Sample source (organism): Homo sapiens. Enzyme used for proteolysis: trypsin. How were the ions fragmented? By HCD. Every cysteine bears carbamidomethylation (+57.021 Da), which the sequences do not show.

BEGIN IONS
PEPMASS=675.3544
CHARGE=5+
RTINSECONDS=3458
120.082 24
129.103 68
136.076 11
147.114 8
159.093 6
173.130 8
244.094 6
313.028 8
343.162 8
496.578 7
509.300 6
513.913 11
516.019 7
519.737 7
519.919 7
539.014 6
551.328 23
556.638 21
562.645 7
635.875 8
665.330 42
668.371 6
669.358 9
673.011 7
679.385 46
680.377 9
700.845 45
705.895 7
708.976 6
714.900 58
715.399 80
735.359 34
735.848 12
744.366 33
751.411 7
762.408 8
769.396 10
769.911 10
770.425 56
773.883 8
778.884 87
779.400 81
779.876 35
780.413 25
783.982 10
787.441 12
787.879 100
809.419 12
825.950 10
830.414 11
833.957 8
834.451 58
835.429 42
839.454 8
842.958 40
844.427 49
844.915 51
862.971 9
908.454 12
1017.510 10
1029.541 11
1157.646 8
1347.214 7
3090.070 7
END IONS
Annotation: 120.082 is imm F, 129.103 is y1-H2O, 136.076 is imm Y, 147.114 is y1, 244.094 is int. EN, 496.578 is b14 3+, 635.875 is y10 2+, 665.330 is b12 2+, 679.385 is y11 2+, 700.845 is b13 2+, 705.895 is y12-H2O 2+, 714.900 is y12 2+, 715.399 is y12 2+ M+1, 735.359 is b14-H2O 2+, 735.848 is b14-NH3 2+, 744.366 is b14 2+, 769.396 is y6, 770.425 is y13-NH3 2+, 778.884 is b15-H2O 2+, 787.879 is b15 2+, 833.957 is y14-H2O 2+, 834.451 is y14-NH3 2+, 835.429 is b16-H2O 2+, 842.958 is y14 2+, 844.427 is b16 2+, 908.454 is b17 2+, 1029.541 is y8, 1157.646 is y9
Suggested sequence: KDSETGENIRQAASSLQQASLKLFEMAYKK via the M+1 peak (90%)
Chemical formula: C145H239N41O49S; Calculated mass: 3370.7191 Da; Intensity explained: 67%; Cleavages seen: 13 of 29; From protein: Stress-70 protein, mitochondrial (HSPA9, P38646); Stretches of unproven order: K1-A12, L23-F24, E25-K29